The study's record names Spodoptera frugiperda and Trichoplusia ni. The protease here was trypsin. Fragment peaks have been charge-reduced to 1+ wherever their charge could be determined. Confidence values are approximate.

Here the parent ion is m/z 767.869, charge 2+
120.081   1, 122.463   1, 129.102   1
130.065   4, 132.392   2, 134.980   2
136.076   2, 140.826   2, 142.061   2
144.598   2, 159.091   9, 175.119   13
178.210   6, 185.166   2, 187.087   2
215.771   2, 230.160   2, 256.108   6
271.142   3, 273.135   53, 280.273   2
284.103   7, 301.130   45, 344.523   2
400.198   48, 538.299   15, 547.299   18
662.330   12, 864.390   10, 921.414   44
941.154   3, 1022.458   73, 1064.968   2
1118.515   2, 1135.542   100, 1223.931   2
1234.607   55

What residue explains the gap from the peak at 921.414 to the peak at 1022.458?
Gap: 101.044 | Match: threonine (T) | Residue mass: 101.048

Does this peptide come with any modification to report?
Negative.

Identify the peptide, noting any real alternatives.
  NWVITGSDDMQIR, very strong, 99%

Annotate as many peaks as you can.
- 159.091: imm W
- 175.119: y1
- 273.135: a2
- 284.103: b2-17
- 301.130: b2
- 400.198: b3
- 547.299: y4
- 662.330: y5
- 864.390: y7
- 921.414: y8
- 1022.458: y9
- 1118.515: y10-17
- 1135.542: y10
- 1234.607: y11

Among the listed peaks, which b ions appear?
b2 and b3.

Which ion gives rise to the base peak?
The peak at m/z 1135.542 comes from y10, that is, the last 10 residues (ITGSDDMQIR), charge 1+.